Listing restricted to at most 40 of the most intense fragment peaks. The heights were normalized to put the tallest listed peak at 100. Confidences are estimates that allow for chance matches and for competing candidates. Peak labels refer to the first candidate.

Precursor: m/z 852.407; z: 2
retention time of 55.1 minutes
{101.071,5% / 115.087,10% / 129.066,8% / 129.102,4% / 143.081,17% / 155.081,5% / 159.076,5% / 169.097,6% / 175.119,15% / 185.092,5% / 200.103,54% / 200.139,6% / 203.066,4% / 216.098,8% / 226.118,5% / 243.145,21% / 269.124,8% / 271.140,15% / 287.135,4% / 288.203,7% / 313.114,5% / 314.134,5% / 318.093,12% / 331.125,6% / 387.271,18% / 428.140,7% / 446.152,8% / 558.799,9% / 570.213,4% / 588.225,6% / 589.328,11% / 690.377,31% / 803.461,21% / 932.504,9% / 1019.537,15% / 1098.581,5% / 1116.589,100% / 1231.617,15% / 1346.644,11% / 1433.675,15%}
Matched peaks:
| m/z | ion |
|---|---|
| 175.119 | y1+ +R |
| 288.203 | y2+ +L |
| 387.271 | y3+ +V |
| 589.328 | y5+ +SD |
| 690.377 | y6+ +T |
| 803.461 | y7+ +I |
| 932.504 | y8+ +E |
| 1019.537 | y9+ +S |
| 1116.589 | y10+ +P |
| 558.799 | y10++ |
| 1231.617 | y11+ +D |
| 1346.644 | y12+ +D |
| 1433.675 | y13+ +S |
| 143.081 | b2+ +AA |
| 200.103 | b3+ +G |
| 271.140 | b4+ +A |
| 588.225 | b7+ +SDD |
| 1098.581 | y10-H2O+ |
| 570.213 | b7-H2O+ |
| 115.087 | a2+ |
| 243.145 | a4+ |
| 101.071 | int(AG-CO) |
| 129.066 | int(AG) |
| 159.076 | int(AS) |
| 185.092 | int(PS) |
| 203.066 | int(SD) |
| 216.098 | int(GAS) |
| 287.135 | int(AGAS) |
| 314.134 | int(PSE) |
| 318.093 | int(SDD) |
| 331.125 | int(GASD) |
Best hit: AAGASDDPSEITSDVLR 99%
Modifications: none; Formula: C69H114N20O30; Explained intensity: 90%; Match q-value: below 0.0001

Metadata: The sample derives from Drosophila melanogaster. Digested with trypsin. Run on Q Exactive, fragmented with HCD.